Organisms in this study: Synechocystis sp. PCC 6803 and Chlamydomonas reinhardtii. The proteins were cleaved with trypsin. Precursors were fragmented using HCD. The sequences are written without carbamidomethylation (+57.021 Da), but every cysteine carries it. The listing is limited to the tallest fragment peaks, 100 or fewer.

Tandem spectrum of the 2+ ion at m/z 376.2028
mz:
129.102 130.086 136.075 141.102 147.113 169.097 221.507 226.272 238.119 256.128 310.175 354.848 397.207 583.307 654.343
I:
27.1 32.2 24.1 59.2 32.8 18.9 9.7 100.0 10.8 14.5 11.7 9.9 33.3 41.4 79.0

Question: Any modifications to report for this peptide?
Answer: Modifications to report: none.

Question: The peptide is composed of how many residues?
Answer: Residues: 7.

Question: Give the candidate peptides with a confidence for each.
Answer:
* PASVSYK - 0.99

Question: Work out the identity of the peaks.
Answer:
* 654.343 = y6+
* 141.102 = a2+
* 583.307 = y5+
* 397.207 = y3+
* 147.113 = y1+
* 130.086 = y1-NH3+
* 129.102 = y1-H2O+
* 136.075 = Imm-Y
* 169.097 = b2+
* 256.128 = b3+
* 310.175 = y2+
* 238.119 = b3-H2O+

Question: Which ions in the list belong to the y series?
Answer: y1, y2, y3, y5 and y6.

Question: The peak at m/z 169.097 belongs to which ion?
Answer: Ion b2+ is the peak at m/z 169.097: the first 2 residues (PA), charge 1+.

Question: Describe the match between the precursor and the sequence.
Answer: m/z calculated: 376.2029. Resulting error: -0.2 ppm.